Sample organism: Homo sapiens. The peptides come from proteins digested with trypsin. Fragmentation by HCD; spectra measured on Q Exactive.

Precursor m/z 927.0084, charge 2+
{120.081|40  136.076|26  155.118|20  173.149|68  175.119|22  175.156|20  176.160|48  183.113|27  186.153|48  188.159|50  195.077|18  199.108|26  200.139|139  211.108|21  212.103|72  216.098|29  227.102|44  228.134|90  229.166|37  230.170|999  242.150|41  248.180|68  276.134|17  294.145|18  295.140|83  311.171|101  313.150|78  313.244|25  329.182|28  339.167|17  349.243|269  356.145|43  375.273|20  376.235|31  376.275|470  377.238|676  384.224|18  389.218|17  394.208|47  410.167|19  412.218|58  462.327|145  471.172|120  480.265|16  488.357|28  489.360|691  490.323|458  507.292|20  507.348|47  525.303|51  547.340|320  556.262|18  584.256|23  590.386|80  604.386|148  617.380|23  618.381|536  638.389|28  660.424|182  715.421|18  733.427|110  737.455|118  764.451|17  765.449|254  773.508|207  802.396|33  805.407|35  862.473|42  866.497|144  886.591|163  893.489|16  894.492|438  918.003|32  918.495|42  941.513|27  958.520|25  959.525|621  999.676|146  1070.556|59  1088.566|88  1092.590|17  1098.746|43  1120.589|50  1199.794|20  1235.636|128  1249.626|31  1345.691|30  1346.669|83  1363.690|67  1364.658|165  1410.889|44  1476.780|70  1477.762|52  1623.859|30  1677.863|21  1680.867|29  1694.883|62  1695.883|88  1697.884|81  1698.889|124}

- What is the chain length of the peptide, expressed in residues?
  The peptide has 11 residues.

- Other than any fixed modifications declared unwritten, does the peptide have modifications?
  Yes (a TMT 6/10/11-plex tag on the N-terminus and a TMT 6/10/11-plex tag on K11).

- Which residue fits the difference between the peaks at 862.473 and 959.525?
  The gap equals 97.052 and corresponds to proline (P), which has a residue mass of 97.053.

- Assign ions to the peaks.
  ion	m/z
y1 +K(tmt)	376.275
y2 +I	489.360
y3 +D	604.386
y4 +E	733.427
y5 +E	862.473
y6 +P	959.525
y6(2+)	480.265
y7 +E	1088.566
y8 +F	1235.636
y9 +Q	1363.690
y10 +I	1476.780
b1 +(tmt)-F	377.238
b2 +I	490.323
b3 +Q	618.381
b4 +F	765.449
b5 +E	894.492
b7 +PE	1120.589
b8 +E	1249.626
b9 +D	1364.658
y4-18	715.421
y6-18	941.513
y7-18	1070.556
y9-18	1345.691
a1	349.243
a2	462.327
a3	590.386
a4	737.455
a5	866.497
a7	1092.590
precursor-18(2+)	918.003
precursor-17(2+)	918.495
internal EP-28	199.108
internal EP	227.102
internal IQ	242.150
internal QF	276.134
internal EPE	356.145
internal IQF	389.218
internal PEED	471.172
internal PEEDI	584.256
Imm-F	120.081
intact tag	230.170

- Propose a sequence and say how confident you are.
  (tmt)-FIQFEPEEDIK(tmt)
Assignment confidence: 0.99